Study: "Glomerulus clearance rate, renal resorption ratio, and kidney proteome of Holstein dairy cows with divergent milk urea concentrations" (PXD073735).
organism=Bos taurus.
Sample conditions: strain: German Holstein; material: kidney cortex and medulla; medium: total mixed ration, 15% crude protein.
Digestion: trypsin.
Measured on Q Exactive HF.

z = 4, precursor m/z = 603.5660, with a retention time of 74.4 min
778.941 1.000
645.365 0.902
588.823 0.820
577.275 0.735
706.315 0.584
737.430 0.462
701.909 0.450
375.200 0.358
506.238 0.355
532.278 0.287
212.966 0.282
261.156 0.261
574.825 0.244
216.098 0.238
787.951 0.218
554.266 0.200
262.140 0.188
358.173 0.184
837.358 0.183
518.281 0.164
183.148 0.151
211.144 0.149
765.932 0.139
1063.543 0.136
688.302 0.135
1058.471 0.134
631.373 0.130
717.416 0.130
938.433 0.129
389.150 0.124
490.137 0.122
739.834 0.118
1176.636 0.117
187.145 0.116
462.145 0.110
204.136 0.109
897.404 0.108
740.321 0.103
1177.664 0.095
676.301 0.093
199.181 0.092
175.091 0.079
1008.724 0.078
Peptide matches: {"LADLIERDHLLLATMEAMNGGK": 0.99}
Modified residues: none | Formula: C103H175N29O33S2 | Monoisotopic mass: 2410.2349 Da | Mass error: +0.0 ppm | Bonds covered: 12 of 21 | Protein match: Aldehyde dehydrogenase 1A1 (ALDH1A1, P48644) | Residues: 92-113 | Species: Bos taurus | Order taken from the database: L1-H9, G21-K22
Marked peaks: 204.136 = y2 +GK, 261.156 = y3 +G, 375.200 = y4 +N, 506.238 = y5 +M, 577.275 = y6 +A, 706.315 = y7 +E, 837.358 = y8 +M, 1063.543 = b9, 532.278 = b9++, 1176.636 = b10 +L, 588.823 = b10++, 645.365 = b11++ +L, 701.909 = b12++ +L, 737.430 = b13++ +A, 787.951 = b14++ +T, 358.173 = y4-NH3, 688.302 = y7-H2O, 778.941 = b14-H2O++